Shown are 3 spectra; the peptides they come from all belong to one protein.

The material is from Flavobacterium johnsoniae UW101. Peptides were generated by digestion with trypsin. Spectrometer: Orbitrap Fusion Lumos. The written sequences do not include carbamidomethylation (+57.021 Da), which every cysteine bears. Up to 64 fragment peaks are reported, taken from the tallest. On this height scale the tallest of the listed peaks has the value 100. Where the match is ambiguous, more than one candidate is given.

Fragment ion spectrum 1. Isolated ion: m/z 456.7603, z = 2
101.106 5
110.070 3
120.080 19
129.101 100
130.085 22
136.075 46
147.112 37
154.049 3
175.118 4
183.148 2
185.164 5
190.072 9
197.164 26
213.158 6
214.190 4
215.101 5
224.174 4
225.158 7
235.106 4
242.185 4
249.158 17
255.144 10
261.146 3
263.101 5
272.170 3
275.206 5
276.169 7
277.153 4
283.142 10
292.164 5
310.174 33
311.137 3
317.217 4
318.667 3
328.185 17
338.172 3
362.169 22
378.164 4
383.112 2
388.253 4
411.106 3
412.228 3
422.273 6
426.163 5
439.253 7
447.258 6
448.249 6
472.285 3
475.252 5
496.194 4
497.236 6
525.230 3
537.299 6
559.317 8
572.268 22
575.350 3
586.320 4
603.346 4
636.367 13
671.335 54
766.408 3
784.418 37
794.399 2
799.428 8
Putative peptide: KIVDFYK (99%)
Assigned peaks:
101.106 5 a1
110.070 3 ?
120.080 19 immonium F
129.101 100 y1-H2O
130.085 22 y1-NH3
136.075 46 immonium Y
147.112 37 y1
154.049 3 ?
175.118 4 ?
183.148 2 ?
185.164 5 internal-IV-CO
190.072 9 ?
197.164 26 ?
213.158 6 internal-IV
214.190 4 a2
215.101 5 internal-VD
224.174 4 b2-H2O
225.158 7 b2-NH3
235.106 4 internal-DF-CO
242.185 4 b2
249.158 17 ?
255.144 10 ?
261.146 3 ?
263.101 5 internal-DF
272.170 3 ?
275.206 5 ?
276.169 7 ?
277.153 4 ?
283.142 10 internal-FY-CO
292.164 5 y2-H2O
310.174 33 y2
311.137 3 internal-FY
317.217 4 ?
318.667 3 ?
328.185 17 internal-IVD
338.172 3 ?
362.169 22 internal-VDF
378.164 4 ?
383.112 2 ?
388.253 4 ?
411.106 3 ?
412.228 3 ?
422.273 6 ?
426.163 5 internal-DFY
439.253 7 b4-NH3
447.258 6 ?
448.249 6 precursor-NH3++
472.285 3 ?
475.252 5 internal-IVDF
496.194 4 ?
497.236 6 ?
525.230 3 internal-VDFY
537.299 6 ?
559.317 8 ?
572.268 22 y4
575.350 3 a5
586.320 4 b5-NH3
603.346 4 b5
636.367 13 ?
671.335 54 y5
766.408 3 b6
784.418 37 y6
794.399 2 ?
799.428 8 ?
Further peaks fit a co-eluting peptide: LYVDFKK/2 at m/z 456.76, with 275.206 y2 | 277.153 b2 | 422.273 y3 | 537.299 y4 | 636.367 y5 | 799.428 y6

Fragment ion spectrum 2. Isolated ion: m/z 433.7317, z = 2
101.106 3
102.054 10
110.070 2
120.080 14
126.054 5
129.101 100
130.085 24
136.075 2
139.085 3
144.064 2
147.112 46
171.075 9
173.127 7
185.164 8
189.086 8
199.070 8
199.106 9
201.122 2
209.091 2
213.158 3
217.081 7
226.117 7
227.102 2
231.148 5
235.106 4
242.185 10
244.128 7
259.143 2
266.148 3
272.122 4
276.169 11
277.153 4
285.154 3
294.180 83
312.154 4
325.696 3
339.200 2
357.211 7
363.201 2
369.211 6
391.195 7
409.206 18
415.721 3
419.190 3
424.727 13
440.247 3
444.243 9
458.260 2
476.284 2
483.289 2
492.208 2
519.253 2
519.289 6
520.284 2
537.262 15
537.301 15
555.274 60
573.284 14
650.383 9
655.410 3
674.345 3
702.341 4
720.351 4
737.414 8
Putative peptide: ESLKDFK (99%)
Assigned peaks:
101.106 3 immonium K
102.054 10 a1
110.070 2 ?
120.080 14 immonium F
126.054 5 ?
129.101 100 y1-H2O
130.085 24 y1-NH3
136.075 2 ?
139.085 3 ?
144.064 2 ?
147.112 46 y1
171.075 9 ?
173.127 7 internal-SL-CO
185.164 8 ?
189.086 8 a2
199.070 8 b2-H2O
199.106 9 ?
201.122 2 internal-SL
209.091 2 ?
213.158 3 ?
217.081 7 b2
226.117 7 ?
227.102 2 ?
231.148 5 ?
235.106 4 ?
242.185 10 internal-LK
244.128 7 internal-KD
259.143 2 ?
266.148 3 ?
272.122 4 ?
276.169 11 y2-H2O
277.153 4 y2-NH3
285.154 3 ?
294.180 83 y2
312.154 4 b3-H2O
325.696 3 y5++
339.200 2 ?
357.211 7 internal-LKD
363.201 2 ?
369.211 6 y6++
391.195 7 y3-H2O
409.206 18 y3
415.721 3 ?
419.190 3 ?
424.727 13 precursor-H2O++
440.247 3 b4-H2O
444.243 9 internal-SLKD
458.260 2 b4
476.284 2 ?
483.289 2 ?
492.208 2 ?
519.253 2 ?
519.289 6 y4-H2O
520.284 2 ?
537.262 15 ?
537.301 15 y4
555.274 60 b5-H2O
573.284 14 b5
650.383 9 y5
655.410 3 ?
674.345 3 ?
702.341 4 b6-H2O
720.351 4 b6
737.414 8 y6

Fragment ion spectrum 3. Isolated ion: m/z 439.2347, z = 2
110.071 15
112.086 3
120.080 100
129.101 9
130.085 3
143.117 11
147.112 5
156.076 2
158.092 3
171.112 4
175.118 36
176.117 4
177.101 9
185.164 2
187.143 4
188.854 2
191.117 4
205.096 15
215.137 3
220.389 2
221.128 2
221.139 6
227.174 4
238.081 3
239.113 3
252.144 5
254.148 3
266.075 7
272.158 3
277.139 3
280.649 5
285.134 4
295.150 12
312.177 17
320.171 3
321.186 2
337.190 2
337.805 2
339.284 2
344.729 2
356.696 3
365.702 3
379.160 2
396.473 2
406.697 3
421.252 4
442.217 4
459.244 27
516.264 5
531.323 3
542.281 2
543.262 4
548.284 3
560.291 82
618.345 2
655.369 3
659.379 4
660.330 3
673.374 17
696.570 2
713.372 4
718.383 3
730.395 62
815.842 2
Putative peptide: FGITFHR (99%)
Assigned peaks:
110.071 15 immonium H
112.086 3 immonium R-NH3
120.080 100 immonium F
129.101 9 ?
130.085 3 ?
143.117 11 internal-GI-CO
147.112 5 ?
156.076 2 ?
158.092 3 y1-NH3
171.112 4 internal-GI
175.118 36 y1
176.117 4 ?
177.101 9 a2
185.164 2 ?
187.143 4 internal-IT-CO
188.854 2 ?
191.117 4 ?
205.096 15 b2
215.137 3 internal-IT
220.389 2 ?
221.128 2 ?
221.139 6 ?
227.174 4 ?
238.081 3 ?
239.113 3 ?
252.144 5 ?
254.148 3 internal-GIT-H2O
266.075 7 ?
272.158 3 internal-GIT
277.139 3 ?
280.649 5 y4++
285.134 4 internal-FH
295.150 12 y2-NH3
312.177 17 y2
320.171 3 ?
321.186 2 ?
337.190 2 y5++
337.805 2 ?
339.284 2 ?
344.729 2 ?
356.696 3 y6-H2O++
365.702 3 y6++
379.160 2 ?
396.473 2 ?
406.697 3 ?
421.252 4 ?
442.217 4 y3-NH3
459.244 27 y3
516.264 5 ?
531.323 3 ?
542.281 2 y4-H2O
543.262 4 y4-NH3
548.284 3 b5-H2O
560.291 82 y4
618.345 2 ?
655.369 3 y5-H2O
659.379 4 ?
660.330 3 ?
673.374 17 y5
696.570 2 ?
713.372 4 y6-NH3
718.383 3 ?
730.395 62 y6
815.842 2 ?

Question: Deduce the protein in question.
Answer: UvrABC system protein C (uvrC, A5FM03).

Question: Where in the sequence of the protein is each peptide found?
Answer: ESLKDFK (208-214), FGITFHR (528-534), KIVDFYK (589-595).

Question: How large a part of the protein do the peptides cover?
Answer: Sequence coverage is 4% (21 of 597 residues).